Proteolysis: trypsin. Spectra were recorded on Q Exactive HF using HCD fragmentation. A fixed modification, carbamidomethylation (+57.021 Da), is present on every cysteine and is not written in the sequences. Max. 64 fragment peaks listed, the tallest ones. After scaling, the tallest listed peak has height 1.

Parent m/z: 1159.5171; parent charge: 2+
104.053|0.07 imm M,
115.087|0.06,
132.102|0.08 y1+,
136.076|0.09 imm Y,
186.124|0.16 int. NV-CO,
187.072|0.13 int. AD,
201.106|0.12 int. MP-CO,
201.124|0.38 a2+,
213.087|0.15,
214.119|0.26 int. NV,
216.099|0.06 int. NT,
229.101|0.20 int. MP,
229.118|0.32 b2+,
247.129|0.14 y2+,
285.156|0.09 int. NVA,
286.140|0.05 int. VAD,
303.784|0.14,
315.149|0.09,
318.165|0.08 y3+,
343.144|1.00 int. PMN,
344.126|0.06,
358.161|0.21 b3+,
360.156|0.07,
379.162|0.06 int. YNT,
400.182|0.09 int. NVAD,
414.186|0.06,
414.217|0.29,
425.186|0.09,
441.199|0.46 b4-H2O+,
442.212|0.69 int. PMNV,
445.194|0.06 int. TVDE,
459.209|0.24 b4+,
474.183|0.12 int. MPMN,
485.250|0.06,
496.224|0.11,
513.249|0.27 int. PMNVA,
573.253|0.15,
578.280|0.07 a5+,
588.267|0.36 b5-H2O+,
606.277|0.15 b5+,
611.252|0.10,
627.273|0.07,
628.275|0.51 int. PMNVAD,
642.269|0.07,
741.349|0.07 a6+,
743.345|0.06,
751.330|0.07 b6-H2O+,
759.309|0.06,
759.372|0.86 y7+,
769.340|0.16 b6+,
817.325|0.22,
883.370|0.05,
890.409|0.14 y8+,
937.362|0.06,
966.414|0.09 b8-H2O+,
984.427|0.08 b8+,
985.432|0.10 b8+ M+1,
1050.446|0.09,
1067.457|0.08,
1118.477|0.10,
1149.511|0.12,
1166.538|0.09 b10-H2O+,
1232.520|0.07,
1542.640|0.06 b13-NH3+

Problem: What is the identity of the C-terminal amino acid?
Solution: L/I = leucine or isoleucine.

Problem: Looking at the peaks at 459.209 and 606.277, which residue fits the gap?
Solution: Gap 147.068: phenylalanine (F), residue mass 147.068.

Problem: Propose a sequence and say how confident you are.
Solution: DIETFYNTTVDEMPMNVADL [99%]

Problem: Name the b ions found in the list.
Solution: b2, b3, b4, b5, b6 and b8.

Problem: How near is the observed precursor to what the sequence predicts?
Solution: The deviation from the calculated m/z of 1159.5138 is +2.9 ppm.

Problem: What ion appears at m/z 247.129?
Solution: That peak, m/z 247.129, is y2+: the last 2 residues (DL), charge 1+.